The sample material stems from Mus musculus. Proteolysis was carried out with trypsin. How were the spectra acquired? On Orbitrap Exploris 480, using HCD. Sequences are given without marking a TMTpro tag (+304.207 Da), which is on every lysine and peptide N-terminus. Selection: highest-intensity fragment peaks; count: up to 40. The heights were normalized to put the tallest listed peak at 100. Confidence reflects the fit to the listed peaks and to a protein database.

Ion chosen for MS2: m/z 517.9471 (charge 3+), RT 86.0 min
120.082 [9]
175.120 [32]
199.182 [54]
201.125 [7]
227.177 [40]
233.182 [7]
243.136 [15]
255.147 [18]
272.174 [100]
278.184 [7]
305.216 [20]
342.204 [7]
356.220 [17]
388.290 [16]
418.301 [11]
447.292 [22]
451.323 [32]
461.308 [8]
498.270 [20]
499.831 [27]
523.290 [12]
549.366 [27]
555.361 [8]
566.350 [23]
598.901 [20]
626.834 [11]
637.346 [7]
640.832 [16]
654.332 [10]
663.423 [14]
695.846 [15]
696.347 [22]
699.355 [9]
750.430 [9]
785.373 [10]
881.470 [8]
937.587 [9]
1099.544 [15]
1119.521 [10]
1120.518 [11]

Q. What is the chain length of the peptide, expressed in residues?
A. A total of 10 residues.

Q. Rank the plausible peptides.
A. MSMMIRPEPR
Confidence in the match: 0.99
Other possibilities: none

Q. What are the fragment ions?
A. y1 = 175.120 | y2 = 272.174 | y4 = 498.270 | b2 = 523.290 | b3 = 654.332 | b4 = 785.373 | b8(2+) = 640.832 | y2-NH3 = 255.147 | y5-NH3 = 637.346 | y6-NH3 = 750.430 | y7-NH3 = 881.470 | y9-NH3 = 1099.544 | tag ion = 305.216